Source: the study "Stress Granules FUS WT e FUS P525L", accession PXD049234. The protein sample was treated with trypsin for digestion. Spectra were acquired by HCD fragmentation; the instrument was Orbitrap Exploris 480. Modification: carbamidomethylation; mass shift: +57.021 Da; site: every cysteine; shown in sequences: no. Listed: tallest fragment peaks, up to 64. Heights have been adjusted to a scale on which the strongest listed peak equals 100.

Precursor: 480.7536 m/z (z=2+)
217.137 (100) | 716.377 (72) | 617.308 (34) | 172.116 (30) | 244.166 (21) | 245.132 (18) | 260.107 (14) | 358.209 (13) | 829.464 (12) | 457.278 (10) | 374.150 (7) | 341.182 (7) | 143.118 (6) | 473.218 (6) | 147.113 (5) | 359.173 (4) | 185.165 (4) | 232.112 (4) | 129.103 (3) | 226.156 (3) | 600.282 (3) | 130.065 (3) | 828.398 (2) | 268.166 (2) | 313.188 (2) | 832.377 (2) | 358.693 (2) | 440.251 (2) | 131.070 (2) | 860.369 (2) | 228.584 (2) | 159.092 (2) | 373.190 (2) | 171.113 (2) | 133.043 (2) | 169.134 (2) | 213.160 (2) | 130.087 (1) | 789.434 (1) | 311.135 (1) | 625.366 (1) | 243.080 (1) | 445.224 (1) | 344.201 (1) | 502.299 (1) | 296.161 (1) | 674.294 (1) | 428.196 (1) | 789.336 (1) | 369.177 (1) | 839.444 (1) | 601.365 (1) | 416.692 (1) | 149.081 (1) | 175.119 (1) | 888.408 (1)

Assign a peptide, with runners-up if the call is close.
MIVCVNPK
Reliability: high, 99%

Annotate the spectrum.
* 129.103 = y1-18
* 130.087 = y1-17
* 133.043 = C(cam) immonium
* 147.113 = y1
* 185.165 = internal IV-28
* 213.160 = internal IV
* 217.137 = a2
* 226.156 = y2-18
* 232.112 = internal VC-28
* 244.166 = y2
* 245.132 = b2
* 260.107 = internal VC
* 341.182 = y3-17
* 344.201 = b3
* 358.209 = y3
* 358.693 = y6(2+)
* 359.173 = internal VCV
* 373.190 = internal IVC
* 374.150 = internal CVN
* 440.251 = y4-17
* 457.278 = y4
* 473.218 = internal VCVN
* 600.282 = y5-17
* 617.308 = y5
* 716.377 = y6
* 829.464 = y7

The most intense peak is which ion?
m/z 217.137 = a2; the first 2 residues (MI), charge 1+, minus CO.

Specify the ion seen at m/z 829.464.
m/z 829.464 = y7; the last 7 residues (IVCVNPK), charge 1+.